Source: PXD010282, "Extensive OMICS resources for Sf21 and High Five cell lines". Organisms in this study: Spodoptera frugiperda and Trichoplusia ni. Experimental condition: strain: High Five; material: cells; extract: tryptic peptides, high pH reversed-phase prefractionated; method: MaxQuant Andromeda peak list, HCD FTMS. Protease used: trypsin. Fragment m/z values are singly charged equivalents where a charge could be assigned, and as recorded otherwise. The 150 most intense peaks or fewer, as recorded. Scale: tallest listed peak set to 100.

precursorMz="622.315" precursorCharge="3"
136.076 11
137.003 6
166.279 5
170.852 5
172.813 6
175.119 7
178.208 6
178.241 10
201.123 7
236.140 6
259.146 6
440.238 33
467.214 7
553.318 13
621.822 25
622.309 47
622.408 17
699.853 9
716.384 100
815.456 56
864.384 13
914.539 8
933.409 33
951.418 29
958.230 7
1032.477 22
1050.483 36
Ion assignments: y1 at 175.119; y3 at 440.238; y4 at 553.318; y5 at 716.384; y6 at 815.456; y13++ at 699.853; b9 at 864.384; b10 at 951.418; b11 at 1050.483; b10-H2O at 933.409; b10-H2O++ at 467.214; b11-H2O at 1032.477; a2 at 201.123; immonium Y at 136.076
Best candidate: VETHPN[Deamidated]GGASVVYLHQR
Reliability: 85%
Also possible: -
Elemental formula: C81H125N25O26 | Explained intensity: 71% | Bond coverage: 8 of 16 | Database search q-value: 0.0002